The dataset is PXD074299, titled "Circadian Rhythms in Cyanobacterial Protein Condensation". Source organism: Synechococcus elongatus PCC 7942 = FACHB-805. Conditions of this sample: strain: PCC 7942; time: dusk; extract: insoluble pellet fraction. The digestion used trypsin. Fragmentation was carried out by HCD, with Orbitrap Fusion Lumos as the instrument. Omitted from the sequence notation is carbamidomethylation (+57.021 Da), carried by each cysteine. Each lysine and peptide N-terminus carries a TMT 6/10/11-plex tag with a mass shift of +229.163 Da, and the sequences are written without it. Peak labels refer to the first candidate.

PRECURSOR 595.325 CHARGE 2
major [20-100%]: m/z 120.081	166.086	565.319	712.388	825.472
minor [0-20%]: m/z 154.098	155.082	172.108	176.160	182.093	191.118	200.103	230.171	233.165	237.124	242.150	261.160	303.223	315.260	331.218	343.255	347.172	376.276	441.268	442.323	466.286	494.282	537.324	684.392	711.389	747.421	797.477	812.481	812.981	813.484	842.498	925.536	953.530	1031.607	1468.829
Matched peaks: y1 166.086; y2 237.124; b1 331.218; b2 494.282; b3 565.319; b4 712.388; b5 825.472; b6 953.530; y3-H2O 347.172; a1 303.223; a2 466.286; a3 537.324; a4 684.392; a5 797.477; a6 925.536; int QA-CO 172.108; int QA 200.103; int FL-CO 233.165; int LQ 242.150; int FL 261.160; imm F 120.081; cleaved tag 230.171
Proposed peptide: TYAFLQAF, confident, 99%
PTMs: only the fixed ones | Theoretical neutral mass: 1188.6382 Da | Explained intensity: 89% | Cleavages seen: 7 of 7 | Protein's organism: Synechococcus elongatus | Measured neutral mass: 1188.635 Da | Specificity: one end was not made by the enzyme